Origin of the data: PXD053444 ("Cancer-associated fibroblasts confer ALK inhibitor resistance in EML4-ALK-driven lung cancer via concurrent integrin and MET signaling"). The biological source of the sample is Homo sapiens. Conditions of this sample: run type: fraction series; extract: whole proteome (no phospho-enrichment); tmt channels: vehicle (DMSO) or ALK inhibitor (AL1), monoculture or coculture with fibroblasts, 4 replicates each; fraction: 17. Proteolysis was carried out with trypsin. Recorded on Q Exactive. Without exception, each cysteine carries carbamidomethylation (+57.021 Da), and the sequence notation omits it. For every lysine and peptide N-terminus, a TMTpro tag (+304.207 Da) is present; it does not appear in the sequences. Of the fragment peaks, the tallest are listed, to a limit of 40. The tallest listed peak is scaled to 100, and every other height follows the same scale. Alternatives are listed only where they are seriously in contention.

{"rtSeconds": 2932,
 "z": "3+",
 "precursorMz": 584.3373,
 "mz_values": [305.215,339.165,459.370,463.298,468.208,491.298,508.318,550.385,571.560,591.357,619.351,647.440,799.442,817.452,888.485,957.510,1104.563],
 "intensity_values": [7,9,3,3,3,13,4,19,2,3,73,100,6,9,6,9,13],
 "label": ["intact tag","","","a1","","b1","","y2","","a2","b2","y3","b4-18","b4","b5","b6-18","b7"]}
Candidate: WQPTASEPVK
ID confidence: very high
Other possibilities: n/a
Mods: only the fixed ones | Matched intensity: 92% | Cleavages seen: 6 of 9 | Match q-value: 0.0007 | From protein: Cytokine-like nuclear factor N-PAC (GLYR1, Q49A26) | Organism: Homo sapiens | Neutral mass: 1749.990 Da | Order not fixed by the main ion series: P3-T4, S6-E7, V9-K10